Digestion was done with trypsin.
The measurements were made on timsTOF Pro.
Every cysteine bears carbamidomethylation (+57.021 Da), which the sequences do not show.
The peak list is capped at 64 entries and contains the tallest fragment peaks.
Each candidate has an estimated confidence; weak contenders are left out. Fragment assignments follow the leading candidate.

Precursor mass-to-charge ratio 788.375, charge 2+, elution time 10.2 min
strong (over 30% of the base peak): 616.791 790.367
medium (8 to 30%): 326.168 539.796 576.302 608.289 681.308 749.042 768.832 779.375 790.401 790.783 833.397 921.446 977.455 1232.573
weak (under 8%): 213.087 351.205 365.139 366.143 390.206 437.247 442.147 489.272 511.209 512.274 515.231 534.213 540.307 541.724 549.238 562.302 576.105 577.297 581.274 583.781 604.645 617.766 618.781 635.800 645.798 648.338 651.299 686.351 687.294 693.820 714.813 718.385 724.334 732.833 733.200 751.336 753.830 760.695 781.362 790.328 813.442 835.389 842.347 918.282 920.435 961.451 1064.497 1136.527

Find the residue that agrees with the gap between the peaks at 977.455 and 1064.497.
They sit 87.042 apart, and that matches serine (S) (residue mass 87.032).

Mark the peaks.
mz,ion
390.21,y3 +QSR
489.27,y4 +V
576.30,y5 +S
718.39,y7 +AA
833.40,y8 +D
920.44,y9 +S
977.46,y10 +G
1064.50,y11 +S
1232.57,y13 +PA
616.79,y13^2
681.31,y14^2 +E
512.27,b5
326.17,b3-H2O
779.38,precursor-H2O^2

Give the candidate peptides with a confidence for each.
#1 LTEPASGSDAASVQSR, almost certain

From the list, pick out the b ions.
b5.

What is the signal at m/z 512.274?
The m/z 512.274 peak is b5, meaning the first 5 residues (LTEPA), charge 1+.

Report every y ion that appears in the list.
y3, y4, y5, y7, y8, y9, y10, y11, y13 and y14.

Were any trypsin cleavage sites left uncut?
None were missed.